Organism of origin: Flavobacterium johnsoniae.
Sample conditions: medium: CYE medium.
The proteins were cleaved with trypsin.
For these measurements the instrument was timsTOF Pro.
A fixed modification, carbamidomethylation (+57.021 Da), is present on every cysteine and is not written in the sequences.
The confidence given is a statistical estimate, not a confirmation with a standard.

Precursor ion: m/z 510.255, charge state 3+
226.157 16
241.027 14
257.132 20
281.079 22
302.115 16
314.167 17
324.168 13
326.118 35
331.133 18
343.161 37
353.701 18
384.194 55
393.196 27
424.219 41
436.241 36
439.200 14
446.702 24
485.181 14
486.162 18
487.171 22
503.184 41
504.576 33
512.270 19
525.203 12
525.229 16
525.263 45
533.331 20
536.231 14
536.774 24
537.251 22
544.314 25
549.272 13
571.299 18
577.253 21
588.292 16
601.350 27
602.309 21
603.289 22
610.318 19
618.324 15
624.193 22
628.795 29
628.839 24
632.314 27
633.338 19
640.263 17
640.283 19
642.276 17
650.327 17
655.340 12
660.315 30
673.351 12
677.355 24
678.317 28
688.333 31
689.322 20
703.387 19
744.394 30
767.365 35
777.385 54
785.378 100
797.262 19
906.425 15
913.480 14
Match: CNLDLKPYTYNK - 0.99
Modified residues: only the fixed ones | Formula: C68H105N17O21S | Explained intensity: 33% | Source protein: Lycopene beta and epsilon cyclase (Fjoh_0926, A5FLG7) | Organism: Flavobacterium johnsoniae | Precursor neutral mass: 1527.743 Da | Stretches of unproven order: C1-L3, Y10-K12
Labelled peaks:
424.22 y3+
525.26 y4+
688.33 y5+
785.38 y6+
393.20 y6++
913.48 y7+
571.30 y9++
503.18 b4+
767.37 y6-H2O+
384.19 y6-H2O++
485.18 b4-H2O+
486.16 b4-NH3+
504.58 parent-NH3+++
343.16 internal NLD